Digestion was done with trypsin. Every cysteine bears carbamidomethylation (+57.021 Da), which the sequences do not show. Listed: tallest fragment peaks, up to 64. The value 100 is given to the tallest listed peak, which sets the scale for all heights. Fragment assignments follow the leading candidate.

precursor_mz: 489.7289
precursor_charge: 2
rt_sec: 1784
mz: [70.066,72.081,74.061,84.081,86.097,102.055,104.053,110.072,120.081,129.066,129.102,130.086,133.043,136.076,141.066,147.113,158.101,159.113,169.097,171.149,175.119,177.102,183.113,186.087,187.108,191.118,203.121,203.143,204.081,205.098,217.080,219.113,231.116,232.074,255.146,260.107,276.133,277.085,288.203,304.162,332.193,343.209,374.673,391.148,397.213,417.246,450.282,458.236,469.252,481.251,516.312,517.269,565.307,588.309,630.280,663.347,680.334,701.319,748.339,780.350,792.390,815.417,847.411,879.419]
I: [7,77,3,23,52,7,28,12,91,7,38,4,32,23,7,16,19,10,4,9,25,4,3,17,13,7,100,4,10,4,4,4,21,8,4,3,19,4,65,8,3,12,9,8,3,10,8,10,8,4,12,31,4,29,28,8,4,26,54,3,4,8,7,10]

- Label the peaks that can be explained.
  175.119 (y1 +R), 288.203 (y2 +I), 517.269 (y5 +GGD), 588.309 (y6 +A), 748.339 (y7 +C), 374.673 (y7^2), 847.411 (y8 +V), 231.116 (b2 +MV), 391.148 (b3 +C), 203.121 (a2), 129.066 (internal-AG), 186.087 (internal-AGG), 204.081 (internal-CA-28), 232.074 (internal-CA), 260.107 (internal-VC), 72.081 (imm. V), 86.097 (imm. L/I), 104.053 (imm. M), 133.043 (imm. C(cam))

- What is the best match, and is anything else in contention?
  MVCAGGDIR
Confidence: near certain
Alternatives: none in contention